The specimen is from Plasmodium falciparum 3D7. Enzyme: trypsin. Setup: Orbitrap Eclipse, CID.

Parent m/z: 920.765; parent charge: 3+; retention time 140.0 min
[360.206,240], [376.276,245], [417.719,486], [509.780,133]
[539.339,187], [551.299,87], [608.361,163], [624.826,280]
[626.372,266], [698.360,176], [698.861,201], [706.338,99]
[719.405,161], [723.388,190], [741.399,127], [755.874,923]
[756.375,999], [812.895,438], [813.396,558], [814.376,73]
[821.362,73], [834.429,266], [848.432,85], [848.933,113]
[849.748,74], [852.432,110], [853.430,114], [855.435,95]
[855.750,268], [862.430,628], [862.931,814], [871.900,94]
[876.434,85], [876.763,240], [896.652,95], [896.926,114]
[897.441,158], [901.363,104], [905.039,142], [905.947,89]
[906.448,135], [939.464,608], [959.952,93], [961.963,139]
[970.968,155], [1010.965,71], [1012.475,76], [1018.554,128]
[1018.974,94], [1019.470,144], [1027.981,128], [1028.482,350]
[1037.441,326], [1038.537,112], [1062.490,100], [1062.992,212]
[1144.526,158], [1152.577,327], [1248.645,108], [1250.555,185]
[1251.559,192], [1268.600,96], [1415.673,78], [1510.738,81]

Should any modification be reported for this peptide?
Yes, as follows: a TMT 6/10/11-plex tag on the N-terminus, phosphorylation on S17 and a TMT 6/10/11-plex tag on K19.

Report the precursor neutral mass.
Mass (neutral) 2759.273 Da, computed as (m/z − 1.00728) × 3.

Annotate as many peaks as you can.
376.276,y1 +K[TMT6plex]
539.339,y2 +Y
706.338,y3 +S[Phospho]
821.362,y4 +D
1037.441,y6 +SE
1250.555,y8 +NV
719.405,b4
360.206,b4²⁺
834.429,b5 +D
417.719,b5²⁺
1018.554,b7 +AI
509.780,b7²⁺
1248.645,b9 +TE
624.826,b9²⁺
698.360,b10²⁺ +F
1510.738,b11 +D
755.874,b11²⁺
812.895,b12²⁺ +N
862.430,b13²⁺ +V
905.947,b14²⁺ +S
1027.981,b16²⁺ +ED
608.361,y3-H3PO4
723.388,y4-H3PO4
852.432,y5-H3PO4
939.464,y6-H3PO4
1038.537,y7-H3PO4
1152.577,y8-H3PO4
551.299,b8-H2O²⁺
853.430,b13-H2O²⁺
961.963,b15-NH3²⁺
1018.974,b16-H2O²⁺
1019.470,b16-NH3²⁺
1062.490,b17-H3PO4²⁺
698.861,b10²⁺ 13C
756.375,b11²⁺ 13C
813.396,b12²⁺ 13C
862.931,b13²⁺ 13C
906.448,b14²⁺ 13C
1062.992,b17-H3PO4²⁺ 13C
1251.559,y8 13C

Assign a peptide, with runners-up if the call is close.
{"[TMT6plex]-RAFDDAITEFDNVSEDS[Phospho]YK[TMT6plex]": "highly likely, 95%"}